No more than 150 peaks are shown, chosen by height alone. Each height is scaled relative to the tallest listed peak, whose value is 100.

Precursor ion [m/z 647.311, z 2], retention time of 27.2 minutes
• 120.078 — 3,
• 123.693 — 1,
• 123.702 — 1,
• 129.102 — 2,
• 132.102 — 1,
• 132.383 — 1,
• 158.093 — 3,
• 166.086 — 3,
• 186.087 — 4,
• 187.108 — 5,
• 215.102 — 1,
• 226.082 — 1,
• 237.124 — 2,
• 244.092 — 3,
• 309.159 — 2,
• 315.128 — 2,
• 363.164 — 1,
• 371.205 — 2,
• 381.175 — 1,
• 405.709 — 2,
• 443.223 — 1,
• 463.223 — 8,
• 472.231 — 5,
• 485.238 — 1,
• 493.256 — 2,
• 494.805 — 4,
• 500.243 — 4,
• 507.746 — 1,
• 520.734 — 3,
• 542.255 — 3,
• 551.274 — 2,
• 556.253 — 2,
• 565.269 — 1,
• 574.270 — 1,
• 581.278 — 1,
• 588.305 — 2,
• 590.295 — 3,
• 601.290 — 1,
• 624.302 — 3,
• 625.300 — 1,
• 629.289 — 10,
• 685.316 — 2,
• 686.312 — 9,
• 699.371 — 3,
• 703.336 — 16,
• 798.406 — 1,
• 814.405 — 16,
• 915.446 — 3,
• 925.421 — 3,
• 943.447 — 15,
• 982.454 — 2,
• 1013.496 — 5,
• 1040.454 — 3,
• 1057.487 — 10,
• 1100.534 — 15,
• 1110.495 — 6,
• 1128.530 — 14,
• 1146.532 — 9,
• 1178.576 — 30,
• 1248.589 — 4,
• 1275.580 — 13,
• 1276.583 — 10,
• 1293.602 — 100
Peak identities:
y1	166.086
y2	237.124
y10	1178.576
b2	215.102
b3	371.205
b4	500.243
b5	629.289
b6	686.312
b7	814.405
b8	943.447
b8^2+	472.231
b9	1057.487
b10	1128.530
y5-18	590.295
y10-17^2+	581.278
b8-18^2+	463.223
b9-17	1040.454
b9-17^2+	520.734
b10-17^2+	556.253
a2	187.108
a5	601.290
a8	915.446
a10	1100.534
precursor	1293.602
int NA-28	158.093
int NA	186.087
int EN-18	226.082
int EN	244.092
int ENA	315.128
int KENA	443.223
immonium F	120.078
Top candidate: DVREEGKENAF, 0.99
Mods: none
Calculated mass: 1292.5997 Da
Bonds covered: 10 of 10
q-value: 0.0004
Source protein: Transcription elongation factor SPT6 (SUPT6H, Q7KZ85)
Protein positions: 1382-1392
Order taken from the database: none

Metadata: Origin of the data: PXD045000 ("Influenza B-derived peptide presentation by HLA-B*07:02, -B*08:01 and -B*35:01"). The sample material stems from Homo sapiens. Protease: none. Spectra from Q Exactive.